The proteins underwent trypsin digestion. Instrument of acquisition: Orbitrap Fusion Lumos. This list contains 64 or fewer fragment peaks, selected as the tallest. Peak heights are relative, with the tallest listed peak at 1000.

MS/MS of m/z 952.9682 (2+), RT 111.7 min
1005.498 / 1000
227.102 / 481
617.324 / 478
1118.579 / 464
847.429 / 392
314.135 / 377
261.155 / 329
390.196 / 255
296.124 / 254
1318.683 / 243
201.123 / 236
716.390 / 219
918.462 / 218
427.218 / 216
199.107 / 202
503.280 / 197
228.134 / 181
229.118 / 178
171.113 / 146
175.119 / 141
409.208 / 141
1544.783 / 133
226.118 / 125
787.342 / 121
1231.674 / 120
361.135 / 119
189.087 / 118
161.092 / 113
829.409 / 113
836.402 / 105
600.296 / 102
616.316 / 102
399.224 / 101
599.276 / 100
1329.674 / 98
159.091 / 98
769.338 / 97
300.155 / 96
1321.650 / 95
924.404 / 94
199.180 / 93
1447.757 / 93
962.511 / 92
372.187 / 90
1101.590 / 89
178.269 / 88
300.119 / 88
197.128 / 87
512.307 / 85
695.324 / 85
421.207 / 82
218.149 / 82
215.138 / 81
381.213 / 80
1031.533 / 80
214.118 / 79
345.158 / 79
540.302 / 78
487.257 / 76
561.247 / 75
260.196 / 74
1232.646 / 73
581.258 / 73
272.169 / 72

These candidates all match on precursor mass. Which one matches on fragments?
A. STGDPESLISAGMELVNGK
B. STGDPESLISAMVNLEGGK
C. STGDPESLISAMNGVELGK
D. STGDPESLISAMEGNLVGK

Candidate B. Matching the b and y ions to the spectrum gives 11 for A, 16 for B, 12 for C and 12 for D.

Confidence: secure
Peaks accounted for:
| m/z | ion |
|---|---|
| 161.092 | a2 |
| 189.087 | b2 |
| 199.107 | internal PE-CO |
| 201.123 | internal SL |
| 214.118 | internal VN |
| 227.102 | internal PE |
| 228.134 | internal NL |
| 261.155 | y3 |
| 296.124 | internal PES-H2O |
| 300.155 | internal LEG |
| 314.135 | internal PES |
| 345.158 | internal MVN |
| 361.135 | b4 |
| 372.187 | y4-H2O |
| 390.196 | y4 |
| 427.218 | internal PESL |
| 503.280 | y5 |
| 540.302 | internal PESLI |
| 600.296 | y6-NH3 |
| 617.324 | y6 |
| 716.390 | y7 |
| 769.338 | b8-H2O |
| 787.342 | b8 |
| 829.409 | y8-H2O |
| 847.429 | y8 |
| 918.462 | y9 |
| 1005.498 | y10 |
| 1118.579 | y11 |
| 1231.674 | y12 |
| 1318.683 | y13 |
| 1447.757 | y14 |
| 1544.783 | y15 |